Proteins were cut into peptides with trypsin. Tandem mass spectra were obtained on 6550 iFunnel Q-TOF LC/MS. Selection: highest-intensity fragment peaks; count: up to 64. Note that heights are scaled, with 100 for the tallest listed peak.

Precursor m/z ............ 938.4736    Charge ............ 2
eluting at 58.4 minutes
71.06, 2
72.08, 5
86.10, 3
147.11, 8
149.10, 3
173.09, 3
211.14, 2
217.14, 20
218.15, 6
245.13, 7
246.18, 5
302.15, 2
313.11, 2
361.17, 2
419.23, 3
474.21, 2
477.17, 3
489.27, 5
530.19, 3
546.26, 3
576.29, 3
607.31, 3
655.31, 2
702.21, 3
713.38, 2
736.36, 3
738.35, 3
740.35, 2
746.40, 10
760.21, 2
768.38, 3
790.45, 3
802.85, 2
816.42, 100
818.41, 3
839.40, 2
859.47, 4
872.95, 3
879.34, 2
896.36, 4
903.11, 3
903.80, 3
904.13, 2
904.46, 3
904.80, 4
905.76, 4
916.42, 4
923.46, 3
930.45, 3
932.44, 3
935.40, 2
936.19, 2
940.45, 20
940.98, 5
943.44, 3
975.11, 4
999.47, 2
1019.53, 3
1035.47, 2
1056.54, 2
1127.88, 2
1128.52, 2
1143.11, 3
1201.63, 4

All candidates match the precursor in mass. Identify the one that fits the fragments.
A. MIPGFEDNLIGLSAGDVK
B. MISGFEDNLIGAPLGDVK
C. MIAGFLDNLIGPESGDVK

Candidate A: MIPGFEDNLIGLSAGDVK.

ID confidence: almost certain
Fragment matches:
816.42: y_16++
217.14: a_2
746.40: y_8
147.11: y_1
245.13: b_2
72.08: imm(V)
246.18: y_2
489.27: y_5
859.47: y_9
1201.63: y_12
86.10: imm(L/I)
576.29: y_6
546.26: b_5
872.95: y_17++
999.47: b_9-H2O
211.14: int. IP
302.15: int. PGF